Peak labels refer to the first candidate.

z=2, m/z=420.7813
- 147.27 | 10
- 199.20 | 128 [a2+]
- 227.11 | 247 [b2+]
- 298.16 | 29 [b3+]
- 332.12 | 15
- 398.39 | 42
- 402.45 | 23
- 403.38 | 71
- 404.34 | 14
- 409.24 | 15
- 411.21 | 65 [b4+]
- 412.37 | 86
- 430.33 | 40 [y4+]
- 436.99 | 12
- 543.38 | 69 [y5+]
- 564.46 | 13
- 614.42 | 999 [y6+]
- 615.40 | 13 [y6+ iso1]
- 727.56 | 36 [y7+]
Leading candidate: ILALPSVK
Estimated confidence: 0.99
Mods: none
Chemical formula: C40H73N9O10
Theoretical neutral mass: 839.5480 Da
Mass error: +0.0 ppm

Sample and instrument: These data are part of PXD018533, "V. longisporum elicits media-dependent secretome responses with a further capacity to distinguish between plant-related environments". The sample was taken from Verticillium longisporum. Recorded for this sample: strain: Vl43; material: culture supernatant (exoproteome); medium: simulated xylem medium; time: 4 days in test medium after 4 days pre-culture. The proteins were cleaved with trypsin. Mass spectrometer: LTQ Orbitrap Velos. Fragmentation method: CID. Low-resolution MS/MS; allow 0.5 m/z on fragment masses.